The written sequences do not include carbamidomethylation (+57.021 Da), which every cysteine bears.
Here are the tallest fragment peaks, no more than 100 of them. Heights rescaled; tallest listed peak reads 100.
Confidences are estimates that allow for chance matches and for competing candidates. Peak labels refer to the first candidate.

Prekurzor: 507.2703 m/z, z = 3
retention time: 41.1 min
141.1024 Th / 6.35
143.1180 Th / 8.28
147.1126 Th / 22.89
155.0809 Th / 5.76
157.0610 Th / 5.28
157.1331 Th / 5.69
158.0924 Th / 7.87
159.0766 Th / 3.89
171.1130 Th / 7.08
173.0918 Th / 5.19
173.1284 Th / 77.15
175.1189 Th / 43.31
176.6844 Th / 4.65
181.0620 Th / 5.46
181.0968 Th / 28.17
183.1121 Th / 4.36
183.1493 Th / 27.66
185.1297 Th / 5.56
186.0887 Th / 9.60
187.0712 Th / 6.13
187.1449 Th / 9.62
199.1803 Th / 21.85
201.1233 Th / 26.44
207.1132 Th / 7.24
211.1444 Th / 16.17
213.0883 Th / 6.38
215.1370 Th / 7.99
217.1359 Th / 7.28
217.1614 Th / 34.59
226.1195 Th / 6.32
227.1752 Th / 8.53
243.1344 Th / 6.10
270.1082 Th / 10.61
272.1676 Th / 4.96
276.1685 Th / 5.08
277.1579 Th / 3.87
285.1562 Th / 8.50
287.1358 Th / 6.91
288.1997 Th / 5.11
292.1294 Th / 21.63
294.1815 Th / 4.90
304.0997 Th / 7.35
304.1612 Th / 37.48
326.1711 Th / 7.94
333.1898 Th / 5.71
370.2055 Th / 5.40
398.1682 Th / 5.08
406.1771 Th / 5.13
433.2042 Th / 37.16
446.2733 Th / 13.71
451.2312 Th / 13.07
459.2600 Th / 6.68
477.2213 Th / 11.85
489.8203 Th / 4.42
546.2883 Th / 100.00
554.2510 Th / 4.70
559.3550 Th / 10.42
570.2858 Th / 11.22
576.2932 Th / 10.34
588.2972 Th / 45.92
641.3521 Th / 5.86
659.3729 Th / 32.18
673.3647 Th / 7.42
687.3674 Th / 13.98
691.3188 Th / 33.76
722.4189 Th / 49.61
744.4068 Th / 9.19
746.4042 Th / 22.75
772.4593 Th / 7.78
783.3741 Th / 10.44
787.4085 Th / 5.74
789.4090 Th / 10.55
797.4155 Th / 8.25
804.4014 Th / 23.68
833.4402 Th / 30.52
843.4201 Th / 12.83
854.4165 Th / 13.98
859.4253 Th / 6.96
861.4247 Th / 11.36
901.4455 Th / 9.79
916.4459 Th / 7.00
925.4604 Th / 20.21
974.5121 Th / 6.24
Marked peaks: 175.1189: y1 +R, 304.1612: y2 +E, 433.2042: y3 +E, 546.2883: y4 +L, 659.3729: y5 +I, 746.4042: y6 +S, 833.4402: y7 +S, 459.2600: b5, 588.2972: b6 +E, 687.3674: b7 +V, 861.4247: b9 +SS, 974.5121: b10 +I, 158.0924: y1-17, 287.1358: y2-17, 370.2055: b4-18, 570.2858: b6-18, 843.4201: b9-18
Suggested sequence: KTGTAEVSSILEER
Assignment confidence: 0.99
Lower-ranked matches: nothing close
PTMs: none
Molecular formula: C63H110N18O25
Calculated monoisotopic mass: 1518.7890 Da
Mass error: +0.1 ppm
Explained intensity: 35%
Backbone bonds with an ion: 9 of 13
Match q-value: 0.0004
From protein: ATP synthase F(1) complex subunit alpha, mitochondrial (ATP5F1A, P19483)
Cleavage: one end was not made by the enzyme

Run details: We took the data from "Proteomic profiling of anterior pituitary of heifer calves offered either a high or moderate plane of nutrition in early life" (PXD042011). organism=Bos taurus. Experimental condition: material: anterior pituitary; treatment: high plane of nutrition; time: 21 weeks of age. Enzyme: trypsin. The measurements used Q Exactive HF as the mass spectrometer and HCD for fragmentation.